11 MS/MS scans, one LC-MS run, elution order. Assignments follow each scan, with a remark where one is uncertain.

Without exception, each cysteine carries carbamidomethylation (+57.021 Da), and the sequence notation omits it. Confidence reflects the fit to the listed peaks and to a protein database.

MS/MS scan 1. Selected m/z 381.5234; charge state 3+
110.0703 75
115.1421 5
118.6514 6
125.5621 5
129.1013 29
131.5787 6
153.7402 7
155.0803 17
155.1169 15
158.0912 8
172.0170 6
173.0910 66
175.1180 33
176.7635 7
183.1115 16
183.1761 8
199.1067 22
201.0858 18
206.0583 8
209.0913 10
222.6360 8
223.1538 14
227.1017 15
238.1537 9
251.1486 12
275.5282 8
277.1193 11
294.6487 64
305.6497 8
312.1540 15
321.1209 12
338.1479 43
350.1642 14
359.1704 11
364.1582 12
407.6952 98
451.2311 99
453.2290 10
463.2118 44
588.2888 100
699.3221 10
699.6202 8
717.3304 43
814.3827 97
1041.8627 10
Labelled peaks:
175.1180,y(1)+ +R
338.1479,y(2)+ +M[+31.9898]
451.2311,y(3)+ +I
588.2888,y(4)+ +H
294.6487,y(4)++
717.3304,y(5)+ +E
359.1704,y(5)++
814.3827,y(6)+ +P
407.6952,y(6)++
158.0912,y(1)-NH3+
321.1209,y(2)-NH3+
699.3221,y(5)-H2O+
350.1642,y(5)-H2O++
463.2118,y(7)-H2O++
183.1115,b(2)-NH3+
312.1540,b(3)-NH3+
173.0910,int. AE-CO
199.1067,int. EP-CO
201.0858,int. AE
209.0913,int. EP-H2O
223.1538,int. HI-CO
227.1017,int. EP
251.1486,int. HI
277.1193,int. IM[+31.9898]
364.1582,int. PEH
110.0703,imm(H)
Putative peptide: KAEPEHIM[+31.9898]R
Match probability: 0.90
Mods: dioxidation on M8
Molecular formula: C47H79N15O16S
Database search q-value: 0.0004
Protein's organism: Flavobacterium johnsoniae
Observed mass: 1141.548 Da
Order not shown by the fragments: K1-E3

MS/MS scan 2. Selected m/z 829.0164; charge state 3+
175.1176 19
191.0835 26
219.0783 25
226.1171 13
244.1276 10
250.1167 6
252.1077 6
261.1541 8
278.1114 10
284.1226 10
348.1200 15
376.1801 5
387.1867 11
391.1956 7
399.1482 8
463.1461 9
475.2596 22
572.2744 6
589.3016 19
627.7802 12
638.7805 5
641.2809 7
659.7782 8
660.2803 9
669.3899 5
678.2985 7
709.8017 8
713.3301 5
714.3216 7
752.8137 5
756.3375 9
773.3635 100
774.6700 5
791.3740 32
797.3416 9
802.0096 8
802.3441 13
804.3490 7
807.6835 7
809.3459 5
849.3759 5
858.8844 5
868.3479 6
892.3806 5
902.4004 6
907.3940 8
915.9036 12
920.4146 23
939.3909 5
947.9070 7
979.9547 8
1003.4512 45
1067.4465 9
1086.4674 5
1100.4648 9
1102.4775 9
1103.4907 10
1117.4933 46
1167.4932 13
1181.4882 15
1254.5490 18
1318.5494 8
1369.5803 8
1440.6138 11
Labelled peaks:
175.1176,y(1)+ +R
475.2596,y(5)+
589.3016,y(6)+ +N
1067.4465,y(9)+ +M[+31.9898]EW
1181.4882,y(10)+ +N
1318.5494,y(11)+ +H
659.7782,y(11)++
752.8137,y(13)++ +AD
809.3459,y(14)++ +L
947.9070,y(16)++ +NY
219.0783,b(2)+ +M[+15.9949]A
348.1200,b(3)+ +E
463.1461,b(4)+ +D
868.3479,b(7)+ +KNY
1167.4932,b(10)+ +LAD
709.8017,b(12)++ +HN
572.2744,y(6)-NH3+
939.3909,y(16)-NH3++
284.1226,b(3)-CH4SO+
399.1482,b(4)-CH4SO+
641.2809,b(6)-CH4SO+
804.3490,b(7)-CH4SO+
1103.4907,b(10)-CH4SO+
191.0835,a(2)+
807.6835,prec-CH4SO+++
226.1171,int. GSV-H2O
244.1276,int. GSV
391.1956,int. NYL
660.2803,y(11)++ isotope
Putative peptide: M[+15.9949]AEDKNYLADHNM[+31.9898]EWNGGSVR
Match probability: 0.45
Also possible: M[+15.9949]AEDKNYLADHNMEW[+31.9898]NGGSVR [0.40]
Protein's organism: Flavobacterium johnsoniae
Observed mass: 2484.027 Da

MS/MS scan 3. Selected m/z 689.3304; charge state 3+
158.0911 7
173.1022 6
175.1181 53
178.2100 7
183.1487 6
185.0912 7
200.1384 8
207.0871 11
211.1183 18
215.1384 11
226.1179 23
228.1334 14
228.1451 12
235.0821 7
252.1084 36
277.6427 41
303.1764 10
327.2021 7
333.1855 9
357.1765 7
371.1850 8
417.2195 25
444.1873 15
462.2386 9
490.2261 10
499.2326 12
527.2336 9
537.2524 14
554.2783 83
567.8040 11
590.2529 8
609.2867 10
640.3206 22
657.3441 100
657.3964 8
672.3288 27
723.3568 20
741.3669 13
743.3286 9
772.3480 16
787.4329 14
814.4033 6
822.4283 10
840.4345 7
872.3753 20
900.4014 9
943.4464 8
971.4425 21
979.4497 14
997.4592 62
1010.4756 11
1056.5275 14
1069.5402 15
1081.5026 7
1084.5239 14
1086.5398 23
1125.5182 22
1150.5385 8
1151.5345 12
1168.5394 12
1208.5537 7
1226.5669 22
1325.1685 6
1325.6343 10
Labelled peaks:
175.1181,y(1)+ +R
303.1764,y(2)+ +Q
417.2195,y(3)+ +N
554.2783,y(4)+ +H
277.6427,y(4)++
772.3480,y(5)+ +W[+31.9898]
900.4014,y(6)+ +Q
997.4592,y(7)+ +P
499.2326,y(7)++
1125.5182,y(9)+ +GA
1226.5669,y(10)+ +T
1325.6343,y(11)+ +V
252.1084,b(2)+ +HN
527.2336,b(4)+ +FQ
640.3206,b(5)+ +L
741.3669,b(6)+ +T
371.1850,b(6)++
840.4345,b(7)+ +V
1069.5402,b(10)+ +TGA
158.0911,y(1)-NH3+
537.2524,y(4)-NH3+
1208.5537,y(10)-H2O+
235.0821,b(2)-NH3+
723.3568,b(6)-H2O+
822.4283,b(7)-H2O+
462.2386,b(8)-H2O++
215.1384,int. LT
226.1179,int. PQ
444.1873,int. PQW[+31.9898]
Putative peptide: HNFQLTVTGAPQW[+31.9898]HNQR
Match probability: 0.90
Mods: dioxidation on W13
Molecular formula: C90H132N30O27
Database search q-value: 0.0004
Protein's organism: Flavobacterium johnsoniae
Observed mass: 2064.969 Da
Order not shown by the fragments: H1-N2, F3-Q4, G9-A10

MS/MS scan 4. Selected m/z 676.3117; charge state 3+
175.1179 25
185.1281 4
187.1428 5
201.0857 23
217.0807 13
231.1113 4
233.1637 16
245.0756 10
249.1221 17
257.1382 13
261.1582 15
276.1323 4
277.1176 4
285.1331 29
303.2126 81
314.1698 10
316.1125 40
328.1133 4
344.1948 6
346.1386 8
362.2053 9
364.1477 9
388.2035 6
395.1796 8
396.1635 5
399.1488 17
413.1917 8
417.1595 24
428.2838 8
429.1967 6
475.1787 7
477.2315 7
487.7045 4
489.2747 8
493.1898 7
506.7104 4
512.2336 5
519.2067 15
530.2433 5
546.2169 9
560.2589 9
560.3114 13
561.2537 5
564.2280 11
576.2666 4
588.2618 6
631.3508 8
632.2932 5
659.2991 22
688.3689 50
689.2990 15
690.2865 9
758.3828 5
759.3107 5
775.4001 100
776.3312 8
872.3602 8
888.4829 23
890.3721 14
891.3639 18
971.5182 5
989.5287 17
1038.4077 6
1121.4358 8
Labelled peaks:
175.1179,y(1)+ +R
303.2126,y(2)+ +K
489.2747,y(4)+ +AD
560.3114,y(5)+ +A
631.3508,y(6)+ +A
688.3689,y(7)+ +G
775.4001,y(8)+ +S
388.2035,y(8)++
888.4829,y(9)+ +L
989.5287,y(10)+ +T
285.1331,b(2)+ +HF
413.1917,b(3)+ +Q
560.2589,b(4)+ +F
689.2990,b(5)+ +E
776.3312,b(6)+ +S
890.3721,b(7)+ +N
519.2067,b(8)++ +M[+15.9949]
971.5182,y(10)-H2O+
395.1796,b(3)-H2O+
396.1635,b(3)-NH3+
759.3107,b(6)-NH3+
872.3602,b(7)-H2O+
1121.4358,b(9)-NH3+
257.1382,a(2)+
217.0807,int. ES
249.1221,int. FE-CO
276.1323,int. FQ
277.1176,int. FE
346.1386,int. FES-H2O
364.1477,int. FES
Putative peptide: HFQFESNM[+15.9949]TLSGAAADKR via the M+1 peak
Match probability: 0.60
Also possible: HFQFESN[+0.9840]M[+15.9949]TLSGAAADKR [0.30]
Protein's organism: Flavobacterium johnsoniae
Observed mass: 2025.913 Da (M+1 peak)

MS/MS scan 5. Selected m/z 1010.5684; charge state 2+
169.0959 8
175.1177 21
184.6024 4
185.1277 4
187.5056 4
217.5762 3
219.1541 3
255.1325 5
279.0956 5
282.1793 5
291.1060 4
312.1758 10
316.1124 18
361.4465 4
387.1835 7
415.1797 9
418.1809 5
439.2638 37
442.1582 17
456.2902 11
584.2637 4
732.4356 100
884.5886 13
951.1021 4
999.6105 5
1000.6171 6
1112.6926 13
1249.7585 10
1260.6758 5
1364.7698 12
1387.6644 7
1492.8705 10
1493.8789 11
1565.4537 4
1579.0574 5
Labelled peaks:
175.1177,y(1)+ +R
884.5886,y(7)+
999.6105,y(8)+ +D
1112.6926,y(9)+ +I
1249.7585,y(10)+ +H
1364.7698,y(11)+ +D
1492.8705,y(12)+ +K
316.1124,b(3)+ +AED
415.1797,b(4)+ +V
387.1835,a(4)+
1000.6171,y(8)+ isotope
1493.8789,y(12)+ isotope
Putative peptide: AEDVIKDHIDK[+28.0313]ELIVVR
Match probability: 0.80
Observed mass: 2019.122 Da

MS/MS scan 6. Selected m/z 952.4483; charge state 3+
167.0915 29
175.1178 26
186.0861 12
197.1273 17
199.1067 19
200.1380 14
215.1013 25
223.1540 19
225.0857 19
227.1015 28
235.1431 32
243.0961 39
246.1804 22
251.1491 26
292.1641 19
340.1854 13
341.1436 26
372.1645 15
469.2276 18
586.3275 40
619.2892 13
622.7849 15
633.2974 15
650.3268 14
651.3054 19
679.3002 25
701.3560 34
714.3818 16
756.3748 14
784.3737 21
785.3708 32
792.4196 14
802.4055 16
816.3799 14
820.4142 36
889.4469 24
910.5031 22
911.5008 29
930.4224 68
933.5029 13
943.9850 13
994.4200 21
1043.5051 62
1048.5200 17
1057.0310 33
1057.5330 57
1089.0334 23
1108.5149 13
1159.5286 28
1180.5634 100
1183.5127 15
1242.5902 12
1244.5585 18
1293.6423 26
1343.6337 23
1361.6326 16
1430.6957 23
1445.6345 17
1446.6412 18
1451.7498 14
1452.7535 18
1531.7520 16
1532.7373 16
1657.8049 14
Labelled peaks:
175.1178,y(1)+ +R
650.3268,y(6)+
994.4200,y(9)+ +NDD
1244.5585,y(11)+ +HL
622.7849,y(11)++
1089.0334,y(19)++
243.0961,b(2)+ +[+42.0106]-EA
679.3002,b(6)+
586.3275,y(6)-CH4SO+
633.2974,y(6)-NH3+
701.3560,y(7)-CH4SO+
816.3799,y(8)-CH4SO+
930.4224,y(9)-CH4SO+
1043.5051,y(10)-CH4SO+
1180.5634,y(11)-CH4SO+
1293.6423,y(12)-CH4SO+
1430.6957,y(13)-CH4SO+
1531.7520,y(14)-CH4SO+
1057.0310,y(19)-CH4SO++
225.0857,b(2)-H2O+
1242.5902,b(11)-H2O+
1343.6337,b(12)-H2O+
215.1013,a(2)+
651.3054,a(6)+
1057.5330,y(19)-CH4SO++ isotope
Putative peptide: [+42.0106]-EALEGHPELELTHIHLNDDTVAGM[+15.9949]R
Match probability: 0.35
Observed mass: 2854.323 Da

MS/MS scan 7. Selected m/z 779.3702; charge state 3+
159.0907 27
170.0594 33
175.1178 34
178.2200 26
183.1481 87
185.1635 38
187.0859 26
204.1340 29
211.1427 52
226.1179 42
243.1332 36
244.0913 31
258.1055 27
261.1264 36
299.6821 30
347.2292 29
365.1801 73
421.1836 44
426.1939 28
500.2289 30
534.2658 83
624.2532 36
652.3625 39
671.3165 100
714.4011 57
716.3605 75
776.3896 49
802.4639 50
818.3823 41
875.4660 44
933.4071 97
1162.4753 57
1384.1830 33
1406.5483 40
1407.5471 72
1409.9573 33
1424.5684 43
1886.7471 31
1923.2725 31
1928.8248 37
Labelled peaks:
347.2292,y(3)+ +SLK
802.4639,y(7)+
671.3165,b(5)+
818.3823,b(6)+ +F
933.4071,b(7)+ +D
1162.4753,b(9)+ +ND
1406.5483,b(11)+ +ED
Putative peptide: [+26.0157]-MRLEDFDNDEDKVIQDSLK
Match probability: 0.35
Observed mass: 2335.089 Da

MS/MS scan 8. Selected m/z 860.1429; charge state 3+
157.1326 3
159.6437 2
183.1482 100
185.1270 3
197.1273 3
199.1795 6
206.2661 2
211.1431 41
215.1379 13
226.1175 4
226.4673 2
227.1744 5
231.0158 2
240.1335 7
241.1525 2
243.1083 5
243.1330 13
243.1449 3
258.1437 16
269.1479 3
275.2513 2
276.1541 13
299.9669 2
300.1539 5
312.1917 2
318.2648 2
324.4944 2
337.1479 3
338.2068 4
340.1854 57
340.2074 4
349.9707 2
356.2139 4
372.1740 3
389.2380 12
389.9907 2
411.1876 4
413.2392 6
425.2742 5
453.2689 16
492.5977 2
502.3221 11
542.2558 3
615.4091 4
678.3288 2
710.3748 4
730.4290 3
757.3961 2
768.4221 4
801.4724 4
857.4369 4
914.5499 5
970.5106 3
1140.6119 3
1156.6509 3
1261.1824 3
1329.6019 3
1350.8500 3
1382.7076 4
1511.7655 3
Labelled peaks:
276.1541,y(2)+ +EK
389.2380,y(3)+ +I
502.3221,y(4)+ +L
615.4091,y(5)+ +I
730.4290,y(6)+ +D
801.4724,y(7)+ +A
914.5499,y(8)+ +L
1156.6509,y(10)+ +NQ
211.1431,b(2)+ +[+26.0157]-AI
340.1854,b(3)+ +E
453.2689,b(4)+ +I
258.1437,y(2)-H2O+
183.1482,a(2)+
312.1917,a(3)+
425.2742,a(4)+
157.1326,int. LA-CO
185.1270,int. LA
199.1795,int. IL-CO
215.1379,int. IE-CO
227.1744,int. IL
243.1083,int. NQ
243.1330,int. IE
243.1449,int. NK
300.1539,int. LAD
338.2068,int. IEI-H2O
356.2139,int. IEI
372.1740,int. LEE
413.2392,int. LADI
Putative peptide: [+26.0157]-AIEILEENKDKLNQLADILIEK
Match probability: 0.90
Mods: an acetaldehyde adduct on the N-terminus
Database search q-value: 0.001
Protein's organism: Flavobacterium johnsoniae
Observed mass: 2577.407 Da
Order not shown by the fragments: A1-I2, L5-L12, N13-Q14, E21-K22

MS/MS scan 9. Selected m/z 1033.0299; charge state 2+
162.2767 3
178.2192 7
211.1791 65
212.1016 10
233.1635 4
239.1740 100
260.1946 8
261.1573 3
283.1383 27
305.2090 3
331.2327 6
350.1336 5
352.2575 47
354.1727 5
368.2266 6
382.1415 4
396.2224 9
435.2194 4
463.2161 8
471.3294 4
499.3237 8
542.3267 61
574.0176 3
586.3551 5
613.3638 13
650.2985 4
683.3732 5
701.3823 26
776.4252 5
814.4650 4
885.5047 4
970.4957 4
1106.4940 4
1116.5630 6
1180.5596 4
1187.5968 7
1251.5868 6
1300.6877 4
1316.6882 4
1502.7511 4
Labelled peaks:
260.1946,y(2)+ +IK
331.2327,y(3)+ +A
542.3267,y(5)+ +PN
613.3638,y(6)+ +A
776.4252,y(7)+ +Y
1180.5596,y(10)+ +EQM[+15.9949]
1251.5868,y(11)+ +A
239.1740,b(2)+ +[+26.0157]-IV
352.2575,b(3)+ +I
499.3237,b(4)+ +F
586.3551,b(5)+ +S
701.3823,b(6)+ +D
814.4650,b(7)+ +L
885.5047,b(8)+ +A
1116.5630,y(10)-CH4SO+
1187.5968,y(11)-CH4SO+
1300.6877,y(12)-CH4SO+
683.3732,b(6)-H2O+
211.1791,a(2)+
471.3294,a(4)+
212.1016,int. PN
233.1635,int. IF-CO
261.1573,int. IF
283.1383,int. APN
350.1336,int. FSD
354.1727,int. APNA
382.1415,int. M[+15.9949]YA
396.2224,int. PNAI
463.2161,int. IFSD
Putative peptide: [+26.0157]-IVIFSDLAEQM[+15.9949]YAPNAIK
Match probability: 0.90
Mods: an acetaldehyde adduct on the N-terminus and oxidation on M11
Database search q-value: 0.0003
Protein's organism: Flavobacterium johnsoniae
Observed mass: 2064.045 Da
Order not shown by the fragments: I1-V2, E9-M11, P14-N15, I17-K18

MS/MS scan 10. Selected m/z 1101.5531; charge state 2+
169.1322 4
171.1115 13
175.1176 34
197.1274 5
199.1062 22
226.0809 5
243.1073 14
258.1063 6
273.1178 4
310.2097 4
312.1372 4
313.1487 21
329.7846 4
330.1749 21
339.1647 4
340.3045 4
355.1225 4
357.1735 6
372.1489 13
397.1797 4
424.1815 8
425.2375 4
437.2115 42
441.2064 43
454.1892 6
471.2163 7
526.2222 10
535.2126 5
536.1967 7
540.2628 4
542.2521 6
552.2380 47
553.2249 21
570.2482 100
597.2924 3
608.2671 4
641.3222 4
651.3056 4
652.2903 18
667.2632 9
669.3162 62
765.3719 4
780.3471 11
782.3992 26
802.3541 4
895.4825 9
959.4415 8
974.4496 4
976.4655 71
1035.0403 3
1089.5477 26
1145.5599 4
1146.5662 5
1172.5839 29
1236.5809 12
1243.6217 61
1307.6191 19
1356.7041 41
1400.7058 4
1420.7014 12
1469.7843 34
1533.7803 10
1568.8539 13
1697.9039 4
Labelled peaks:
175.1176,y(1)+ +R
437.2115,y(3)+ +FD
552.2380,y(4)+ +D
667.2632,y(5)+ +D
780.3471,y(6)+ +L
976.4655,y(8)+ +PV
1089.5477,y(9)+ +L
1236.5809,y(10)+ +M[+15.9949]
1307.6191,y(11)+ +A
1420.7014,y(12)+ +L
1533.7803,y(13)+ +L
199.1062,b(2)+ +[+26.0157]-TA
313.1487,b(3)+ +N
441.2064,b(4)+ +Q
570.2482,b(5)+ +E
669.3162,b(6)+ +V
782.3992,b(7)+ +L
895.4825,b(8)+ +L
273.1178,y(2)-NH3+
535.2126,y(4)-NH3+
959.4415,y(8)-NH3+
1172.5839,y(10)-CH4SO+
1243.6217,y(11)-CH4SO+
1356.7041,y(12)-CH4SO+
1469.7843,y(13)-CH4SO+
1568.8539,y(14)-CH4SO+
1697.9039,y(15)-CH4SO+
424.1815,b(4)-NH3+
553.2249,b(5)-NH3+
651.3056,b(6)-H2O+
652.2903,b(6)-NH3+
765.3719,b(7)-NH3+
171.1115,a(2)+
542.2521,a(5)+
641.3222,a(6)+
169.1322,int. PV-CO
197.1274,int. PV
243.1073,int. NQ
258.1063,int. QE
310.2097,int. LPV
339.1647,int. QEV-H2O
357.1735,int. QEV
372.1489,int. NQE
425.2375,int. PVLD
471.2163,int. NQEV
540.2628,int. PVLDD
Putative peptide: [+26.0157]-TANQEVLLAM[+15.9949]LPVLDDFDR
Match probability: 0.90
Mods: an acetaldehyde adduct on the N-terminus and oxidation on M10
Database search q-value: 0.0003
Protein's organism: Flavobacterium johnsoniae
Observed mass: 2201.092 Da
Order not shown by the fragments: T1-A2, P12-V13, F17-D18

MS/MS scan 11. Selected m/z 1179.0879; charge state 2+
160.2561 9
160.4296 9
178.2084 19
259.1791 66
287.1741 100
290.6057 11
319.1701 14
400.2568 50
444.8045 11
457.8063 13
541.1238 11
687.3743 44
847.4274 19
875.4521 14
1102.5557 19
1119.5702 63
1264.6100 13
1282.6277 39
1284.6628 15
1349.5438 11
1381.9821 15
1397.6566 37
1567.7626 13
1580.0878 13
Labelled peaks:
319.1701,y(3)+ +SGR
687.3743,y(7)+
875.4521,y(9)+ +ST
1119.5702,y(11)+ +PF
1282.6277,y(12)+ +Y
1397.6566,y(13)+ +D
1567.7626,y(15)+ +GI
287.1741,b(2)+ +[+26.0157]-LF
400.2568,b(3)+ +L
847.4274,b(7)+
259.1791,a(2)+
Putative peptide: [+26.0157]-LFLFDQGIDYPFSTPLSASGR
Match probability: 0.85
Mods: an acetaldehyde adduct on the N-terminus
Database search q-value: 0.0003
Protein's organism: Flavobacterium johnsoniae
Observed mass: 2356.161 Da
Order not shown by the fragments: L1-F2, F4-Q6, P11-F12, S13-T14, P15-A18, S19-R21

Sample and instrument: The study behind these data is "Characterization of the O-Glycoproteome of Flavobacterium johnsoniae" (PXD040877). Taxonomy: Flavobacterium johnsoniae UW101. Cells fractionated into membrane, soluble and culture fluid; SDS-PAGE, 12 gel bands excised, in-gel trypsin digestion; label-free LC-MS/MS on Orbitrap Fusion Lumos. Experimental condition: strain: UW101; material: soluble fraction; extract: SDS-PAGE gel bands, trypsin digest. For digestion, trypsin was used. Data acquired on Orbitrap Fusion Lumos.